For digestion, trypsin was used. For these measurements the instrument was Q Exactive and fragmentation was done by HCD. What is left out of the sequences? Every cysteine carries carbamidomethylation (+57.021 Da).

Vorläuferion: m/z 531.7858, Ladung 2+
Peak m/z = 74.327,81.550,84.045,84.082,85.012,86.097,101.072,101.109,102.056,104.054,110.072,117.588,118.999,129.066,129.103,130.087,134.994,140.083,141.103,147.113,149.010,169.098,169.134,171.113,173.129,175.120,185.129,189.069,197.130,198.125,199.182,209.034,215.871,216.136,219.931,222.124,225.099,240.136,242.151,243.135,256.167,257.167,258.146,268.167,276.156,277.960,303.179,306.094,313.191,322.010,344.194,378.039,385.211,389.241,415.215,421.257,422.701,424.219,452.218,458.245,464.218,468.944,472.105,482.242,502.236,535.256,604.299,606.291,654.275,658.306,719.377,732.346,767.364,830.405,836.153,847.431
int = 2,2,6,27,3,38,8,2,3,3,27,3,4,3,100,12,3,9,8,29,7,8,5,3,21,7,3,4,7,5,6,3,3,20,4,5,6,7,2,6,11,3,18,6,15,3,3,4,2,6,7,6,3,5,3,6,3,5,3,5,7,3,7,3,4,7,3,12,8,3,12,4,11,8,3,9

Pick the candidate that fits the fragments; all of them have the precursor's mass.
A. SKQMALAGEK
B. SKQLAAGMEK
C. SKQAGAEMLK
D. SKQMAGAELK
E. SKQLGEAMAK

The answer is B, SKQLAAGMEK. Counting the matched b and y ions gives 7 for A, 10 for B, 6 for C, 7 for D and 7 for E.

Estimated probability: 0.99
Fragment ions: y_1 +K 147.11; y_2 +E 276.16; y_4 +GM 464.22; y_5 +A 535.26; y_6 +A 606.29; y_7 +L 719.38; y_8 +Q 847.43; y_8++ 424.22; b_2 +SK 216.14; b_3 +Q 344.19; y_1-H2O 129.10; y_1-NH3 130.09; y_2-H2O 258.15; y_8-NH3 830.41; y_8-H2O++ 415.22; b_2-H2O 198.13; b_8-H2O++ 385.21; int LAA 256.17; int QLA 313.19; imm E-H2O 84.05; imm K-NH3 84.08; imm L/I 86.10; imm Q 101.07; imm E 102.06; imm M 104.05